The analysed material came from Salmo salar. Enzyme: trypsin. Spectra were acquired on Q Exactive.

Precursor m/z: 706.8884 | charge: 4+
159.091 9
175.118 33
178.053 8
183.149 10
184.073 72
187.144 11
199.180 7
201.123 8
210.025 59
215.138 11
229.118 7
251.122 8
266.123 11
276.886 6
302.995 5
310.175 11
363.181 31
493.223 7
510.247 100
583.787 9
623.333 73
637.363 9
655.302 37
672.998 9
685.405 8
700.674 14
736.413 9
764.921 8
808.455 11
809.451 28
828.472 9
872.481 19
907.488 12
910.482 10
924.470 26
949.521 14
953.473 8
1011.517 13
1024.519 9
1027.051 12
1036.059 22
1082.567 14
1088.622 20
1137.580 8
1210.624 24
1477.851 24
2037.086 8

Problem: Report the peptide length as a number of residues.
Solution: The peptide has 24 residues.

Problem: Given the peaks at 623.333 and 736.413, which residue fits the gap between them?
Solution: Peak-to-peak difference 113.080; matches leucine or isoleucine (L/I), residue mass 113.084.

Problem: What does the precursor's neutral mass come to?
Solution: The expression (m/z − 1.00728) × 4 evaluates to 2823.524 Da.

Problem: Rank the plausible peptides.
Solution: LTVNRPFLFLIYHQATSSILFMGR
Probability: 0.99
Other contenders: none

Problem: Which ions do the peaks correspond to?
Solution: 175.118 y1 | 187.144 a2 | 201.123 TV internal | 215.138 b2 | 266.123 HQ internal | 363.181 y3 | 493.223 y4-NH3 | 510.247 y4 | 623.333 y5 | 736.413 y6 | 828.472 b7 | 910.482 y8 | 949.521 b16-NH3 2+ | 1011.517 y9 | 1036.059 b18-H2O 2+ | 1082.567 y10 | 1088.622 b9 | 1210.624 y11 | 1477.851 b12

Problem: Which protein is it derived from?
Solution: Serpin peptidase inhibitor, clade A (Alpha-1 antiproteinase, antitrypsin), member 10a (serpina10a, A0A1S3MC75), residues 362 to 385.

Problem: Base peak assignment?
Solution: Assignment for m/z 510.247: y4, i.e. the last 4 residues (FMGR), charge 1+.

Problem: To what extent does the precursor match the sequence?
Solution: The theoretical value, m/z 706.8887, yields a relative error of -0.5 ppm.

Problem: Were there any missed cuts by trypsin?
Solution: No missed cleavages.